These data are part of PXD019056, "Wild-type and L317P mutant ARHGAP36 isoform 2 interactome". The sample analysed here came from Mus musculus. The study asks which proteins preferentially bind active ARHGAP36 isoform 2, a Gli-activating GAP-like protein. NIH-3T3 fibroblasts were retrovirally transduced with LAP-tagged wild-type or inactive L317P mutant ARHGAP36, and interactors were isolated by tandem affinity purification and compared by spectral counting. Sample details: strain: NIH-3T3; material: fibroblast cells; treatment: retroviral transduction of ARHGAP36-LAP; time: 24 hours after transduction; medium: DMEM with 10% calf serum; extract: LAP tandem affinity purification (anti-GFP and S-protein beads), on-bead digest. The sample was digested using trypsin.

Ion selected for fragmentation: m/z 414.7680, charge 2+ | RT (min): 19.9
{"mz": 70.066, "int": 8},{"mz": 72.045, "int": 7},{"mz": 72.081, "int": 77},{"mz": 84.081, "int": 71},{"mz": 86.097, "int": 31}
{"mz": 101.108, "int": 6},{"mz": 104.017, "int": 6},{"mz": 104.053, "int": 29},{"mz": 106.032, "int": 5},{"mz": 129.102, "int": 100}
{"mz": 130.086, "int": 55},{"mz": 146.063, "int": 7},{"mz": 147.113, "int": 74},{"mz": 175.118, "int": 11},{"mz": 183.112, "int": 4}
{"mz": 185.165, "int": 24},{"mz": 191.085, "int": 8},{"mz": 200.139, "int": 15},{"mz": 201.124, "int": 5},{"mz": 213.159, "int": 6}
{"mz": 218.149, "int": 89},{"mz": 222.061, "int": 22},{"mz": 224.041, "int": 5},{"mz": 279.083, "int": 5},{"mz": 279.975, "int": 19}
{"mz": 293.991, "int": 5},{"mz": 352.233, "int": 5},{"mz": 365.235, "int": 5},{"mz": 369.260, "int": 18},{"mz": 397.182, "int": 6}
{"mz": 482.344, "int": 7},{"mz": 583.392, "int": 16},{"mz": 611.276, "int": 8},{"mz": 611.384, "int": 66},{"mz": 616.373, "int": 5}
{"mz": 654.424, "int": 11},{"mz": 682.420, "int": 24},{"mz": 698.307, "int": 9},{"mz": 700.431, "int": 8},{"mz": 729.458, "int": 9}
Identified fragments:
| m/z | ion |
|---|---|
| 72.081 | Imm-V |
| 84.081 | Imm-K-NH3 |
| 86.097 | Imm-L/I |
| 101.108 | Imm-K |
| 129.102 | y1-H2O |
| 130.086 | y1-NH3 |
| 147.113 | y1 |
| 185.165 | a2 |
| 200.139 | y2-H2O |
| 201.124 | y2-NH3 |
| 213.159 | b2 |
| 218.149 | y2 |
| 352.233 | b3-NH3 |
| 365.235 | y6++ |
| 369.260 | b3 |
| 482.344 | b4 |
| 583.392 | a5 |
| 611.384 | b5 |
| 616.373 | y5 |
| 654.424 | a6 |
| 682.420 | b6 |
| 729.458 | y6 |
Candidates:
- VLRIEAK: near certain, 99%
Error: -1.7 ppm | Backbone bonds with an ion: 6 of 6 | Species: Mus musculus